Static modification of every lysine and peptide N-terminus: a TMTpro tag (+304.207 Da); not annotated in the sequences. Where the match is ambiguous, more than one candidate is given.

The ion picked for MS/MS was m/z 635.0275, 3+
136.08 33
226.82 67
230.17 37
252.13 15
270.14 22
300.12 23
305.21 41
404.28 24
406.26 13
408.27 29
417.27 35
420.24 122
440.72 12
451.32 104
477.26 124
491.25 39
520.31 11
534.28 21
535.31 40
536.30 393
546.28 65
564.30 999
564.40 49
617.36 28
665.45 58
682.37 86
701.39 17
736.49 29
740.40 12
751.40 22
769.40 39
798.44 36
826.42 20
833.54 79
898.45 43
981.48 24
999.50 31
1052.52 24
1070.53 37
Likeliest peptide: TEFSETAPATLK
Conf.: 99%
Other candidates: none close
Formula: C73[13C]14H141N15[15N]4O27
Precursor error: +0.6 ppm
Matched intensity: 28%
Bond coverage: 11 of 11
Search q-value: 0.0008
Interpreted peaks:
- 451.32: y1
- 564.40: y2
- 665.45: y3
- 736.49: y4
- 833.54: y5
- 417.27: y5++
- 406.26: b1
- 535.31: b2
- 682.37: b3
- 769.40: b4
- 898.45: b5
- 999.50: b6
- 1070.53: b7
- 408.27: y5-H2O++
- 751.40: b4-H2O
- 981.48: b6-H2O
- 1052.52: b7-H2O
- 252.13: internal TAP-H2O
- 270.14: internal TAP
- 305.21: whole tag

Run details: Peptides were produced with trypsin as the protease. The instrument was Orbitrap Fusion Lumos.